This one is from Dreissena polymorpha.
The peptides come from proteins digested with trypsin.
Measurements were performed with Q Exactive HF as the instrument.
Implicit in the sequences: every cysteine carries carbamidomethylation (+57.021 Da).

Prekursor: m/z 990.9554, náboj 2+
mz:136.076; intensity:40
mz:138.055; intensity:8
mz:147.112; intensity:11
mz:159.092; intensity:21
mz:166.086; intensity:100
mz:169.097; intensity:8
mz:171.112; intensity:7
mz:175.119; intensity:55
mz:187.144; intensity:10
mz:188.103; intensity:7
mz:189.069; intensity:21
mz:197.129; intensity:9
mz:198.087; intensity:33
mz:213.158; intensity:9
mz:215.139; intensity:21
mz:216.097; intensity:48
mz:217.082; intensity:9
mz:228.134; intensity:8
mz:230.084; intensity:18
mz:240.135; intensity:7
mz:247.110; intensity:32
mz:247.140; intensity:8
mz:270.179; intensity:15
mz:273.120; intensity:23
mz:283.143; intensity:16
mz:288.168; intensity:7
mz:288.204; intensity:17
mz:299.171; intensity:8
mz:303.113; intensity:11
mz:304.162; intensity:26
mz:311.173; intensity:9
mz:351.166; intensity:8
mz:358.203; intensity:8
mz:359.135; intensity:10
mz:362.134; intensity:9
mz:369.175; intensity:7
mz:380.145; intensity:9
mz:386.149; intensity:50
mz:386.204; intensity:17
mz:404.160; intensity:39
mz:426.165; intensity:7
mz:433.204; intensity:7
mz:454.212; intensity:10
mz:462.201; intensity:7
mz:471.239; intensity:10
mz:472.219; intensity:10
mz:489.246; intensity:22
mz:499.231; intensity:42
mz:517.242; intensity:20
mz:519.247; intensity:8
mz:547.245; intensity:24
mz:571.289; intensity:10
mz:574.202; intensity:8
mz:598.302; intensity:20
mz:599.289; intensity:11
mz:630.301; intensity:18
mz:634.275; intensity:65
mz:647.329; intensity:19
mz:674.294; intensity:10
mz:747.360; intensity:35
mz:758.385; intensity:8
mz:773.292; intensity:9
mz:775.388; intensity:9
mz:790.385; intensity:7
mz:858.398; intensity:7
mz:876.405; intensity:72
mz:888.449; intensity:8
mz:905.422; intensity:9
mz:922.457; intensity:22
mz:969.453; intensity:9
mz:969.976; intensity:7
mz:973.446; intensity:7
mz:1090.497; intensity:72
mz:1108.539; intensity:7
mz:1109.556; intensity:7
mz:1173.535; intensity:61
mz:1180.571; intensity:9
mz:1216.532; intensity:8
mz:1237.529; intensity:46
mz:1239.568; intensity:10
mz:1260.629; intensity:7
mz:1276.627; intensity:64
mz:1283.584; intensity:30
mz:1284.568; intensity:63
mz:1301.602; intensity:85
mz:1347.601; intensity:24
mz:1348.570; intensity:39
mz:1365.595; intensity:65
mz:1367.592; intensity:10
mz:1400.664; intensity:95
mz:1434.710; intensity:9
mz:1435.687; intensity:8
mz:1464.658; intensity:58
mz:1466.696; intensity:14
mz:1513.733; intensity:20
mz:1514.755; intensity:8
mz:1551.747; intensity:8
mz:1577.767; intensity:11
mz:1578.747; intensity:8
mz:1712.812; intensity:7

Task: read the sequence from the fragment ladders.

From precursor m/z 990.9554 and charge 2+, the neutral mass comes to 1979.896 Da.

y fragments, read from the C-terminus, starting with one water and one proton (19.018):
y1 175.119: +156.101 = R
y2 304.162: +129.043 = E
y3 433.204: +129.042 = E
y4 547.245: +114.041 = N
y5 634.275: +87.030 = S
y6 747.360: +113.085 = L/I
y7 876.405: +129.045 = E
y9 1090.497: +214.092 = a gap that may be D + V (this step gives no order)
y10 1237.529: +147.032 = M(+15.99)
y11 1365.595: +128.066 = Q
y12 1464.658: +99.063 = V
Delta (MH+ - last y): 516.25 = a stretch of undetermined residues

For the b series, read from the N-terminus and start from a proton (1.007):
b2 189.069: +188.062 = a gap that may be G + M, or S + T (this step gives no order)
b3 303.113: +114.044 = N
b4 404.160: +101.047 = T
b5 517.242: +113.082 = L/I

Reading, N- to C-terminus: (188.062 Da)NTLVQM[Oxidation](214.092 Da)ELSNEER (unresolved stretches are given as masses). Mass does not tell L from I, so L stands for either.

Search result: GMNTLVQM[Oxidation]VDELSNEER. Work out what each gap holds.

188.062 Da is GM, whose residues add up to 188.062.
214.092 Da is VD, whose residues add up to 214.095.
Calculated mass 1979.893 Da; observed 1979.896 Da.

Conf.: firm, 99%
Explained peaks:
175.119	y1
189.069	b2
303.113	b3
304.162	y2
386.149	b4-H2O
404.160	b4
433.204	y3
489.246	a5
499.231	b5-H2O
517.242	b5
547.245	y4
598.302	b6-H2O
599.289	b6-NH3
634.275	y5
674.294	y11-H2O(2+)
747.360	y6
858.398	y7-H2O
876.405	y7
973.446	b9-NH3
1090.497	y9
1173.535	y10-CH4SO
1216.532	b11-H2O
1237.529	y10
1301.602	y11-CH4SO
1347.601	y11-H2O
1348.570	y11-NH3
1365.595	y11
1400.664	y12-CH4SO
1464.658	y12
1577.767	y13